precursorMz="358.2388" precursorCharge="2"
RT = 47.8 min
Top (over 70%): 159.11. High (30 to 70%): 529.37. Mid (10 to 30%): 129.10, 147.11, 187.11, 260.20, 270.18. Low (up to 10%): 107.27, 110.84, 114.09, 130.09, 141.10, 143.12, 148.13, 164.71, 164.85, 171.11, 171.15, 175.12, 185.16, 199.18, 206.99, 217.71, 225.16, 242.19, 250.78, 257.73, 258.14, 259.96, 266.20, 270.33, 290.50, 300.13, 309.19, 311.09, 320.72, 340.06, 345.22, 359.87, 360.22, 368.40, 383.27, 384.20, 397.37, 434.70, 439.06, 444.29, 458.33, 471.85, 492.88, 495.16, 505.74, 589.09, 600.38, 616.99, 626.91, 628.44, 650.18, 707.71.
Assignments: y1 = 147.11; y2 = 260.20; y4 = 458.33; y5 = 529.37; y6 = 628.44; b2 = 187.11; b3 = 258.14; y1-H2O = 129.10; y1-NH3 = 130.09; y2-H2O = 242.19; a2 = 159.11; internal VA-CO = 143.12; internal VA = 171.11; internal VAV = 270.18; internal AVVL = 383.27
Top candidate: SVAVVLK
ID confidence: secure, 98%
Modified residues: none; Molecular formula: C33H62N8O9; Calculated monoisotopic mass: 714.4640 Da; Error: -1.3 ppm; Intensity explained: 69%; Cleavages seen: 5 of 6; Organism: Chlamydomonas reinhardtii; Neutral mass: 714.463 Da; Residues the ladder does not order: none

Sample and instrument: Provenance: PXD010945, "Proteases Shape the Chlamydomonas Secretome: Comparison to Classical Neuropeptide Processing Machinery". organism=Chlamydomonas reinhardtii. Recorded for this sample: material: soluble secretome of mating gametes; extract: SDS-PAGE gel slice, tryptic digest. enzyme=trypsin. Acquisition instrument: Orbitrap Fusion.